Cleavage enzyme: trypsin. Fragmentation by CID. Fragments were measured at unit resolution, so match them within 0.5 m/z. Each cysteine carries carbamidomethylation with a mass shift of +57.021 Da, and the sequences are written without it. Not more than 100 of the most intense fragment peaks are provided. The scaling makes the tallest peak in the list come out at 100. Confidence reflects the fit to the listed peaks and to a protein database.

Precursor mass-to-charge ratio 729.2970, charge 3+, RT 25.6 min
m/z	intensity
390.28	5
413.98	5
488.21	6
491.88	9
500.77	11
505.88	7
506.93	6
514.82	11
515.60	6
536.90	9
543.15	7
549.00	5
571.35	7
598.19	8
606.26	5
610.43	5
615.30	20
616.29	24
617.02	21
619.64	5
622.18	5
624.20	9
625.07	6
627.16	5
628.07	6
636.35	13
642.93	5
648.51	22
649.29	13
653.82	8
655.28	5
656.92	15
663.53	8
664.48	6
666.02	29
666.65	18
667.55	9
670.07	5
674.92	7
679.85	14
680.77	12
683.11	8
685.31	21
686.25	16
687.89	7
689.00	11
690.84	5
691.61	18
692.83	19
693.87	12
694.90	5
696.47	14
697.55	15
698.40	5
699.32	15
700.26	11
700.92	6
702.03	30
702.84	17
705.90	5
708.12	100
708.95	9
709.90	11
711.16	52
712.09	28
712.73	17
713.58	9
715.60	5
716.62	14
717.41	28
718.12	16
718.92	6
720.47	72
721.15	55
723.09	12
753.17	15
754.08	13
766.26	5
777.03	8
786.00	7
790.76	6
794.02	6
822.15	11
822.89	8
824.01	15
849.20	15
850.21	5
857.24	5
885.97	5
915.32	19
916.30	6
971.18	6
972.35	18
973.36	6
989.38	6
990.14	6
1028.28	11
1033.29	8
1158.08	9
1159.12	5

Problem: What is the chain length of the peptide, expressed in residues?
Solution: Residues: 20.

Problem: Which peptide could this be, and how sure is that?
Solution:
1. [+42.0106]-AENGEHGGPHGGEEESFM[+15.9949]EK, 99%

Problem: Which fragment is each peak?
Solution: 648.51 [y11(2+)] | 915.32 [y7 or y17(2+)] | 972.35 [y18(2+)] | 636.35 [b13(2+)] | 514.82 [b10(2+)] | 700.92 [b14(2+)]

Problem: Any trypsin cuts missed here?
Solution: Count: 0.

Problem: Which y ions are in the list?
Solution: y11 and y18.